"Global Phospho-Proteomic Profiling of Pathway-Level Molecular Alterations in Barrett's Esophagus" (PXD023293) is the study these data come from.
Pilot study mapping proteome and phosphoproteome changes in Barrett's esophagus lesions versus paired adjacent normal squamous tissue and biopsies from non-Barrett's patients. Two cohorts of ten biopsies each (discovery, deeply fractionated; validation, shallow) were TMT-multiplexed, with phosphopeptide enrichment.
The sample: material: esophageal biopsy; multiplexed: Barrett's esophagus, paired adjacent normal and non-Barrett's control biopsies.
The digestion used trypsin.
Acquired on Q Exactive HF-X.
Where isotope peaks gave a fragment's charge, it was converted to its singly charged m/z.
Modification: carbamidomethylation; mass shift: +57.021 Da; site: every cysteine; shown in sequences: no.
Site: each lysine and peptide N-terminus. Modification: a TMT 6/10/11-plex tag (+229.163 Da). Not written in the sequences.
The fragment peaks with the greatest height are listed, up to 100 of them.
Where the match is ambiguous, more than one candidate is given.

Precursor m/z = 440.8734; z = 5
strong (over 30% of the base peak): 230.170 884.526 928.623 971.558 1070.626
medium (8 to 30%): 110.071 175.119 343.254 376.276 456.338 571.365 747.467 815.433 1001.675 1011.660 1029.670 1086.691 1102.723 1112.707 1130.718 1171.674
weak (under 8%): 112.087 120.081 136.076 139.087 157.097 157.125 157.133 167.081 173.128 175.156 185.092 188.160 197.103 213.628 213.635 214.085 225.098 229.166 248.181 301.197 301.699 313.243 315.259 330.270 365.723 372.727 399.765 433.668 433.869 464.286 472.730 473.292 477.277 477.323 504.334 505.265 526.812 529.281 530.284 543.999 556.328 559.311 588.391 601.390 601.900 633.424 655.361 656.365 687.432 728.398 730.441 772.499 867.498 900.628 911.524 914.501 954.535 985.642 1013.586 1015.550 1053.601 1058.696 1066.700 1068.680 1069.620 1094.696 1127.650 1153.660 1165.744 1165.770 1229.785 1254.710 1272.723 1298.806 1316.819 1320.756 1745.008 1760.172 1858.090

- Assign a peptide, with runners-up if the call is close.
  LLDKTTVSHNTKR, probability 0.99

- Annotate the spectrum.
  y(1) (175.119), y(3) (633.424), y(4) (747.467), y(5) (884.526), y(6) (971.558), y(7) (1070.626), y(8) (1171.674), y(9) (1272.723), y(10)³⁺ (543.999), y(11) (1745.008), y(12) (1858.090), b(1) (343.254), b(2) (456.338), b(3) (571.365), b(4) (928.623), b(5) (1029.670), b(6) (1130.718), b(7) (1229.785), b(8) (1316.819), y(4)-NH3 (730.441), y(4)-NH3²⁺ (365.723), y(5)-NH3 (867.498), y(6)-NH3 (954.535), y(6)-H2O²⁺ (477.277), y(7)-NH3 (1053.601), y(7)-H2O²⁺ (526.812), y(8)-H2O (1153.660), y(9)-H2O (1254.710), b(5)-H2O (1011.660), b(6)-H2O (1112.707), b(8)-H2O (1298.806), a(1) (315.259), a(4) (900.628), a(5) (1001.675), a(6) (1102.723), internal SH-CO (197.103), internal SH (225.098), internal DK (473.292), immonium H (110.071), immonium R-NH3 (112.087), intact tag (230.170)

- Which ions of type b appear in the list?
  b1, b2, b3, b4, b5, b6, b7 and b8.

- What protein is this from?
  NADH-cytochrome b5 reductase 1 (CYB5R1, Q9UHQ9), residues 51 to 63.

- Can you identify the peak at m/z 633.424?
  The signal at m/z 633.424 corresponds to y(3), namely the last 3 residues (TKR), charge 1+.